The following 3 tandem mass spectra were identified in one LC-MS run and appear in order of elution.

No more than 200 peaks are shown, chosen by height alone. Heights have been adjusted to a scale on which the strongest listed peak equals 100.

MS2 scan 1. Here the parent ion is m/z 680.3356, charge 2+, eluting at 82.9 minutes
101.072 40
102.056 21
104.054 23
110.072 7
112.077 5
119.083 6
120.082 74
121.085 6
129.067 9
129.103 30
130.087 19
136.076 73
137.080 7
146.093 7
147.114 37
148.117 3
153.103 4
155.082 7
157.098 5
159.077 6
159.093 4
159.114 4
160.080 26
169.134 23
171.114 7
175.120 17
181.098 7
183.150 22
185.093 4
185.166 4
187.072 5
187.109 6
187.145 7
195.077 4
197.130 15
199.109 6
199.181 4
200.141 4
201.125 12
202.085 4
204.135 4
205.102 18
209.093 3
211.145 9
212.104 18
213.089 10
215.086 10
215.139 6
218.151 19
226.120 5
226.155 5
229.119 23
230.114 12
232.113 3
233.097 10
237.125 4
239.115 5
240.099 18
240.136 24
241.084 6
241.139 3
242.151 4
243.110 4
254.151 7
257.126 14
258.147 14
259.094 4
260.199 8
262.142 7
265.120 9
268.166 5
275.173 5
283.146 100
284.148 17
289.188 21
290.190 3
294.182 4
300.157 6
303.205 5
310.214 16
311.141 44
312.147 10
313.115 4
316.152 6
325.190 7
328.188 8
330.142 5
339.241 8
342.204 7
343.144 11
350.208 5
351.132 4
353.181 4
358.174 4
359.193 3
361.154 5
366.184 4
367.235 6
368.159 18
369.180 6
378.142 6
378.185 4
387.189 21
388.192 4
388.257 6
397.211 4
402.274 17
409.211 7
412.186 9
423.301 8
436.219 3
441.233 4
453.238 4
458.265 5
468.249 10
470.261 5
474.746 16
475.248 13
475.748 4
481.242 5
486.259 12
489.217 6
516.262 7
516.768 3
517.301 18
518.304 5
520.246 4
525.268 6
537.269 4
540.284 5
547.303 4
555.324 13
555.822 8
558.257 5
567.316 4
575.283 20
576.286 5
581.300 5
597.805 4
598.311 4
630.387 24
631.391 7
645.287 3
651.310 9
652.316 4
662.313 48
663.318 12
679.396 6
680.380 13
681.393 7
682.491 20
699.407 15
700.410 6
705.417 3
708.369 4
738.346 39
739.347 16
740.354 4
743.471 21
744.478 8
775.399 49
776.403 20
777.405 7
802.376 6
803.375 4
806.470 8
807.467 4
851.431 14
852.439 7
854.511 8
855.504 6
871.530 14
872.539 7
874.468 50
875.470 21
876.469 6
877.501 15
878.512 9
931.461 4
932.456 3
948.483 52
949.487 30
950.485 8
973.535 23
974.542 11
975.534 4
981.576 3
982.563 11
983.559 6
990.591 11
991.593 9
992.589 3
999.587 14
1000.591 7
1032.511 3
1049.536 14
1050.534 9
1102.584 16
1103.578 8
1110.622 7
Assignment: FYTPISNQFDK (99%)
Identified fragments: 101.072 -> Q immonium; 120.082 -> F immonium; 121.085 -> F immonium iso1; 129.103 -> y1-H2O; 130.087 -> y1-NH3; 136.076 -> Y immonium; 137.080 -> Y immonium iso1; 147.114 -> y1; 148.117 -> y1 iso1; 262.142 -> y2; 283.146 -> a2; 284.148 -> a2 iso1; 311.141 -> b2; 312.147 -> b2 iso1; 330.142 -> internal SNQ; 409.211 -> y3; 412.186 -> b3; 474.746 -> y8++; 475.248 -> y8++ iso1; 475.748 -> y8++ iso2; 516.262 -> y9-H2O++; 516.768 -> y9-H2O++ iso1; 520.246 -> y4-NH3; 525.268 -> y9++; 537.269 -> y4; 540.284 -> internal PISNQ; 651.310 -> y5; 652.316 -> y5 iso1; 738.346 -> y6; 739.347 -> y6 iso1; 740.354 -> y6 iso2; 851.431 -> y7; 852.439 -> y7 iso1; 931.461 -> y8-NH3; 932.456 -> y8-NH3 iso1; 948.483 -> y8; 949.487 -> y8 iso1; 950.485 -> y8 iso2; 1032.511 -> y9-NH3; 1049.536 -> y9; 1050.534 -> y9 iso1
Likely co-fragmented peptide: MTQQQLLDIAAK, charge 2, m/z 680.37; its peaks: 218.151 -> y2; 233.097 -> b2; 289.188 -> y3; 361.154 -> b3; 402.274 -> y4; 489.217 -> b4; 517.301 -> y5; 630.387 -> y6; 743.471 -> y7; 871.530 -> y8; 999.587 -> y9

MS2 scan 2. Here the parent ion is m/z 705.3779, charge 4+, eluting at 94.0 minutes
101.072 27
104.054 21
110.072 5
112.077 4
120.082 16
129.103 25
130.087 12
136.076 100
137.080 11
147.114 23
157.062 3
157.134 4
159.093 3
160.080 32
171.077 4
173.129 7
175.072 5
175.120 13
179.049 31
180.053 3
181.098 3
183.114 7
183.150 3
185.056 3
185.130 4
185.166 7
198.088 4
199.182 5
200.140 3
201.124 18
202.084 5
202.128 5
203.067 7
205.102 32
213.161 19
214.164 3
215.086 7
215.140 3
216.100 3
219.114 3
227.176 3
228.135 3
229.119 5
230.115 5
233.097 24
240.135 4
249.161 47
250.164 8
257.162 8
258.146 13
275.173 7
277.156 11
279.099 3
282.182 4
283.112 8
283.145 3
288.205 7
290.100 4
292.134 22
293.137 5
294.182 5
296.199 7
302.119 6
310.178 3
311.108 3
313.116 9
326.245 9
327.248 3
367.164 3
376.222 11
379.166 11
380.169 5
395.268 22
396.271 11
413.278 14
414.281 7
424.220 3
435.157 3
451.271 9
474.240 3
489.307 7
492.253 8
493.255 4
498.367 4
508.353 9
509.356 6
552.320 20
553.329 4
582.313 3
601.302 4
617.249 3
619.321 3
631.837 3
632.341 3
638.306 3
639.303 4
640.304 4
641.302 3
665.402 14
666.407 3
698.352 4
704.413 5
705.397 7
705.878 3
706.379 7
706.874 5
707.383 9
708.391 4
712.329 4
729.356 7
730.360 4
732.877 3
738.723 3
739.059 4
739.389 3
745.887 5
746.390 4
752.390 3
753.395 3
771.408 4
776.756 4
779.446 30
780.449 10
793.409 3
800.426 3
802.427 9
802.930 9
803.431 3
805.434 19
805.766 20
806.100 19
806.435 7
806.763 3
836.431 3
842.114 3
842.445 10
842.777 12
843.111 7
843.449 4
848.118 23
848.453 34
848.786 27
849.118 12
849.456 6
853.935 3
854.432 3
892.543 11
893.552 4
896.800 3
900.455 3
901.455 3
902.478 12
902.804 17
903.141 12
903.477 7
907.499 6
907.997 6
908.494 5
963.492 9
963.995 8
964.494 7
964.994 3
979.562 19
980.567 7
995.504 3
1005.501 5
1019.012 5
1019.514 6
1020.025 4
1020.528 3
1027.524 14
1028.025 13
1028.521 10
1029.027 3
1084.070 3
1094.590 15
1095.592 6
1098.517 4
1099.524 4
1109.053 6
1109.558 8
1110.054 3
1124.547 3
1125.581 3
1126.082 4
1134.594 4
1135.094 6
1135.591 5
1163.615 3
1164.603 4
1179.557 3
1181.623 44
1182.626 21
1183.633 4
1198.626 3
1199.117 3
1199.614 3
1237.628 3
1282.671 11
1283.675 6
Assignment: LYQSIERDPILQTRPEQFDITQK (99%)
Identified fragments: 101.072 -> Q immonium; 120.082 -> F immonium; 129.103 -> y1-H2O; 130.087 -> y1-NH3; 136.076 -> Y immonium; 137.080 -> Y immonium iso1; 147.114 -> y1; 249.161 -> a2; 250.164 -> a2 iso1; 257.162 -> y2-H2O; 258.146 -> y2-NH3; 275.173 -> y2; 277.156 -> b2; 376.222 -> y3; 379.166 -> internal YQS; 380.169 -> internal YQS iso1; 474.240 -> b4-H2O; 489.307 -> y4; 492.253 -> b4; 493.255 -> b4 iso1; 738.723 -> y18+++; 739.059 -> y18+++ iso1; 739.389 -> y18+++ iso2; 745.887 -> y12++; 746.390 -> y12++ iso1; 802.427 -> y13++; 802.930 -> y13++ iso1; 803.431 -> y13++ iso2; 805.434 -> y20+++; 805.766 -> y20+++ iso1; 806.100 -> y20+++ iso2; 806.435 -> y20+++ iso3; 848.118 -> y21+++; 848.453 -> y21+++ iso1; 848.786 -> y21+++ iso2; 849.118 -> y21+++ iso3; 902.478 -> y22+++; 907.499 -> y15++; 907.997 -> y15++ iso1; 908.494 -> y15++ iso2; 1005.501 -> b8; 1198.626 -> b10-NH3

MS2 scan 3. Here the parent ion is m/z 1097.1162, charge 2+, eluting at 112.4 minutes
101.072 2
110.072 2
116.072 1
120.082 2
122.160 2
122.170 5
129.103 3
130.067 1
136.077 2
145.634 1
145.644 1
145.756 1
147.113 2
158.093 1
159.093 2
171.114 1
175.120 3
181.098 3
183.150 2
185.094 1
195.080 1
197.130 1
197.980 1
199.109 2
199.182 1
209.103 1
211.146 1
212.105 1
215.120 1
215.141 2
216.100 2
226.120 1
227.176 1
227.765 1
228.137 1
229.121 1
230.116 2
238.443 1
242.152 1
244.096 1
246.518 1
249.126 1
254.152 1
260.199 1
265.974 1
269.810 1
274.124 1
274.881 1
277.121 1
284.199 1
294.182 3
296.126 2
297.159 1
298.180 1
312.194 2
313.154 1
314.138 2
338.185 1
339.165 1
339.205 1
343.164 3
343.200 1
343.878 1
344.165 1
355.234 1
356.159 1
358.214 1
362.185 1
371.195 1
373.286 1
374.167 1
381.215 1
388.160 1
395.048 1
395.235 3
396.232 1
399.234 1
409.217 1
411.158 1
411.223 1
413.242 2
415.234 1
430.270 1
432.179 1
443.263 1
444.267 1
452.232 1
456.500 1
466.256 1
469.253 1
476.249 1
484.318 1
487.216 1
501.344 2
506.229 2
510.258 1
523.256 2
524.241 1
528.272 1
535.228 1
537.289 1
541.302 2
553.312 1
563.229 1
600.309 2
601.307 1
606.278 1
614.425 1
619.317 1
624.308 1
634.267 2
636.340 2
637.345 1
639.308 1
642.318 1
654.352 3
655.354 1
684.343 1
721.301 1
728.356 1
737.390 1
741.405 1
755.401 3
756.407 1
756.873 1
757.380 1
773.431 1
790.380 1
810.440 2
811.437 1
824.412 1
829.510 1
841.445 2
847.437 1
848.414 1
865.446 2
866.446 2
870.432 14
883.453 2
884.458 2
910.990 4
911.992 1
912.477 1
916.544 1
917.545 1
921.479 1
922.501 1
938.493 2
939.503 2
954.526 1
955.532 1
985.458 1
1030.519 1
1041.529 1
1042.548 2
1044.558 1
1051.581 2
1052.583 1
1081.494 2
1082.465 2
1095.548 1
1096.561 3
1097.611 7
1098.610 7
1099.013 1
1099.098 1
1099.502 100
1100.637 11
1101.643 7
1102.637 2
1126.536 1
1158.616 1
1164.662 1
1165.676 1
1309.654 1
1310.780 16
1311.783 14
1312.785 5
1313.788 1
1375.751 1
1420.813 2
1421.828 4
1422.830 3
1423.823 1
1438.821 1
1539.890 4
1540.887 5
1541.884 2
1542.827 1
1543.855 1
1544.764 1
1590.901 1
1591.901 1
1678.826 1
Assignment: LNDPTLTQPLPSSSQIQLIK (90%)
Identified fragments: 101.072 -> Q immonium; 129.103 -> y1-H2O; 147.113 -> y1; 228.137 -> b2; 260.199 -> y2; 294.182 -> internal PTL-H2O; 296.126 -> internal DPT-H2O; 298.180 -> internal LPS; 312.194 -> internal PTL; 314.138 -> internal DPT; 339.205 -> internal QPL; 343.164 -> b3; 343.200 -> internal LTQ; 344.165 -> b3 iso1; 355.234 -> internal IQL; 373.286 -> y3; 395.235 -> internal PLPS; 413.242 -> internal PTLT; 484.318 -> y4-NH3; 487.216 -> internal PSSSQ; 501.344 -> y4; 523.256 -> b5-H2O; 524.241 -> b5-NH3; 541.302 -> internal PTLTQ; 614.425 -> y5; 636.340 -> b6-H2O; 637.345 -> b6-H2O iso1; 654.352 -> b6; 655.354 -> b6 iso1; 737.390 -> b7-H2O; 755.401 -> b7; 756.407 -> b7 iso1; 865.446 -> b8-H2O; 866.446 -> b8-H2O iso1; 883.453 -> b8; 884.458 -> b8 iso1; 916.544 -> y8; 1100.637 -> y10; 1101.643 -> y10 iso1; 1310.780 -> y12; 1311.783 -> y12 iso1; 1312.785 -> y12 iso2; 1313.788 -> y12 iso3; 1420.813 -> y13-H2O; 1421.828 -> y13-NH3; 1422.830 -> y13-NH3 iso1; 1423.823 -> y13-NH3 iso2; 1539.890 -> y14; 1540.887 -> y14 iso1; 1541.884 -> y14 iso2

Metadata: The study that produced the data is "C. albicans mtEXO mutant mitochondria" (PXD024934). The specimen is from Candida albicans. The protein sample was treated with trypsin for digestion. Run on LTQ Orbitrap Elite, fragmented with HCD.